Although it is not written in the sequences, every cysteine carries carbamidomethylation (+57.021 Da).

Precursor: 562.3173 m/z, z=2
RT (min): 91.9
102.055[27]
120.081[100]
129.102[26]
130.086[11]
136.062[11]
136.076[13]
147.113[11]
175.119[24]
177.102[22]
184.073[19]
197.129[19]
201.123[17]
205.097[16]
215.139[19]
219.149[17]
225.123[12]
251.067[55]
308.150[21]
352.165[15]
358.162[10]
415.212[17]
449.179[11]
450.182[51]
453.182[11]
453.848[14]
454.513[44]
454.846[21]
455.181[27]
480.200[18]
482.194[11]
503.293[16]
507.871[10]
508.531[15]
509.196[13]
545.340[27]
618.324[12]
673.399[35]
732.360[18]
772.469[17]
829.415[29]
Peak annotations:
- 175.12: y1 +R
- 545.34: y5
- 673.40: y6 +Q
- 772.47: y7 +V
- 205.10: b2 +GF
- 352.17: b3 +F
- 177.10: a2
- 120.08: immonium F
Likeliest peptide: GFFVQGIVTR
P(correct): 0.99
Modifications: none | Molecular formula: C53H82N14O13 | Calculated monoisotopic mass: 1122.6186 Da | Precursor mass error: +1.3 ppm | Share of listed intensity explained: 29% | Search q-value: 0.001 | Residues whose order the peaks leave open: G1-F2, G6-T9

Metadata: Organism(s): Chlorella vulgaris. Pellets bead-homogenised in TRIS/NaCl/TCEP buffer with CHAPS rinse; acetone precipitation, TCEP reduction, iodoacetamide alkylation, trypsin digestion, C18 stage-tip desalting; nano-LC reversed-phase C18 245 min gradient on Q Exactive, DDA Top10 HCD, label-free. The proteins were cleaved with trypsin. Fragmentation was carried out by HCD, with Q Exactive as the instrument.